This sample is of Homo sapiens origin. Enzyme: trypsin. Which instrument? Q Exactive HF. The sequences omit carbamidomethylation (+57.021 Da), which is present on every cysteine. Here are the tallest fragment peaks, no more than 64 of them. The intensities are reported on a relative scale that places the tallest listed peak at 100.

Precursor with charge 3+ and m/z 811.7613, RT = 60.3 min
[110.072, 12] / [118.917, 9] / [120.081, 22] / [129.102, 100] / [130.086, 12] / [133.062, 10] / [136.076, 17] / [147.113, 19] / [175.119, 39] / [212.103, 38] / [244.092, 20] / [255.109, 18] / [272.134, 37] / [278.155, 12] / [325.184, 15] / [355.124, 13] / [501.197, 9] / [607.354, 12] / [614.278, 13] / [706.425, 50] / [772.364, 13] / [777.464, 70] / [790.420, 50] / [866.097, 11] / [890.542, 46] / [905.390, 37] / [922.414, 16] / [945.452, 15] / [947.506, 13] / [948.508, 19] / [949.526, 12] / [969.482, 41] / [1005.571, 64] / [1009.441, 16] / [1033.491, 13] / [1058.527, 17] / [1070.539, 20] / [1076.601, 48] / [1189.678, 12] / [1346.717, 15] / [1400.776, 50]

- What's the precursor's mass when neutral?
  Subtract 1.00728 from the m/z and multiply the result by 3: 2432.262 Da.

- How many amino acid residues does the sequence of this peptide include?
  The peptide is 22 residues long.

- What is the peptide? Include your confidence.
  DRPFM[+15.9949]GGQKPNLADLAVYGVLR
Estimated probability: 0.99

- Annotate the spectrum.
  175.119 y1, 607.354 y5, 706.425 y6, 777.464 y7, 890.542 y8, 1005.571 y9, 1076.601 y10, 1189.678 y11, 1400.776 y13, 272.134 b2, 905.390 b8, 1033.491 b9, 772.364 b14++, 255.109 b2-NH3, 969.482 b9-CH4SO, 614.278 b11-NH3++, 212.103 PN internal, 325.184 PNL internal, 120.081 imm F, 136.076 imm Y

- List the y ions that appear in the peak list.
  y1, y5, y6, y7, y8, y9, y10, y11 and y13.

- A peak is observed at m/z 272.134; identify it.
  The ion observed at m/z 272.134 is b2. It represents the first 2 residues (DR), charge 1+.

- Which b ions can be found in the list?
  b2, b8, b9 and b14.